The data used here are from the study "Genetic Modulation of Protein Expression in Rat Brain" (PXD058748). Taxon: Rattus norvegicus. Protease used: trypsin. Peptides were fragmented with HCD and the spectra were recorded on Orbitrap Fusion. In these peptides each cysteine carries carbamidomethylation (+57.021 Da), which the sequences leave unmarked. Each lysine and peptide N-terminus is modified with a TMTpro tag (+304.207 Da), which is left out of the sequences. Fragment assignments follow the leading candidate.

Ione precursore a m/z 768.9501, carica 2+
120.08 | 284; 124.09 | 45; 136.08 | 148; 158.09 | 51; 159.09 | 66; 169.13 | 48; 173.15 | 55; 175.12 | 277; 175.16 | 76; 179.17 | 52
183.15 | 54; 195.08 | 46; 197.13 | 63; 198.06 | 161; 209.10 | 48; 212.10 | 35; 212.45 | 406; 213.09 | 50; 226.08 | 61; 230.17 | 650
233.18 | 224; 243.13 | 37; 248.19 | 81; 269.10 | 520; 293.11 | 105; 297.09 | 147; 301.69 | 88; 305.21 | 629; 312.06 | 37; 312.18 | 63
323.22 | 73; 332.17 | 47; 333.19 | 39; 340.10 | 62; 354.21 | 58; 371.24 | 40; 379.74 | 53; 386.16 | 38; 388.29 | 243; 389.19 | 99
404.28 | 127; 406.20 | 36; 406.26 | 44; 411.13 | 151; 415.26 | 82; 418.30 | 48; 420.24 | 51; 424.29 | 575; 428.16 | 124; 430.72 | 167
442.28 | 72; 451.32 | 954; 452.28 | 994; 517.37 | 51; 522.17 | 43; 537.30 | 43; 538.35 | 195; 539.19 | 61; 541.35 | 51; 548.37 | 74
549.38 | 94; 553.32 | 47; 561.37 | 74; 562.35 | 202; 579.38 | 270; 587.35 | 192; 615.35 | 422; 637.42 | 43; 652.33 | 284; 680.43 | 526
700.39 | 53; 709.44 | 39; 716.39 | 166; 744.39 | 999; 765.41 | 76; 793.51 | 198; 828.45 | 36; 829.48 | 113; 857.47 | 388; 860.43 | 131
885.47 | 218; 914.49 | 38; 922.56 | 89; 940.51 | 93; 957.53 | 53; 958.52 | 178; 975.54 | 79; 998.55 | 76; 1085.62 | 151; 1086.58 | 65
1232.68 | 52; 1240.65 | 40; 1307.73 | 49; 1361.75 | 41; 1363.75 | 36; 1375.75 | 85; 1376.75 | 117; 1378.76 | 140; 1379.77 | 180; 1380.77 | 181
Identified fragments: 451.32 y1, 579.38 y2, 680.43 y3, 793.51 y4, 922.56 y5, 1085.62 y6, 452.28 b1, 615.35 b2, 744.39 b3, 857.47 b4, 958.52 b5, 1086.58 b6, 561.37 y2-H2O, 562.35 y2-NH3, 940.51 b5-H2O, 424.29 a1, 587.35 a2, 716.39 a3, 829.48 a4, 243.13 int. EL, 293.11 int. YE, 406.20 int. YEL, 120.08 Imm-F, 136.08 Imm-Y, 305.21 whole tag
Top candidate: FYELTQK (almost certain, 99%)
Modified residues: only the fixed ones
Elemental formula: C60[13C]14H115N11[15N]4O19
Calculated mass: 1535.8845 Da
Precursor mass error: +0.8 ppm
Matched intensity: 51%
Backbone bonds with an ion: 6 of 6
Observed mass: 1535.886 Da